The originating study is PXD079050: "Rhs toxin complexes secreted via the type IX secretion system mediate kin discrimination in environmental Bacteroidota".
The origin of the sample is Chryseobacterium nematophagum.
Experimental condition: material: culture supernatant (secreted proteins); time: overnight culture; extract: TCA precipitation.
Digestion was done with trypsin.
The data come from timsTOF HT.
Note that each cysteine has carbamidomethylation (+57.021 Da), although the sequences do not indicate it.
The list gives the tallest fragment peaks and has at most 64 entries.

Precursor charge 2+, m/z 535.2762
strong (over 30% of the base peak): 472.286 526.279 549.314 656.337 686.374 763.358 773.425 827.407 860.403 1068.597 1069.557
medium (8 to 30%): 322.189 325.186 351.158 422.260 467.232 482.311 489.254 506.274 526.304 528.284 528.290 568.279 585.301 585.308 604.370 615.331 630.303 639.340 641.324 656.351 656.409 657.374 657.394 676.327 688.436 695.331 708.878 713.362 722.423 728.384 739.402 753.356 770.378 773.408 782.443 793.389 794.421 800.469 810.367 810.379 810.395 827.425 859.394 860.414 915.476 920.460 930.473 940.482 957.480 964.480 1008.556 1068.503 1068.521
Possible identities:
- EIGNAGSFFK | 90%
Molecular formula: C49H72N12O15; Precursor error: +12.9 ppm; Cleavages seen: 6 of 9; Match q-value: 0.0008; Protein: UDP-N-acetylenolpyruvoylglucosamine reductase (murB, A0A3M7TJ60); Residues: 231-240; Precursor neutral mass: 1068.538 Da
Annotation:
528.284 y4+
585.301 y5+
656.337 y6+
770.378 y7+
827.407 y8+
940.482 y9+
568.279 y5-NH3+
753.356 y7-NH3+
810.379 y8-NH3+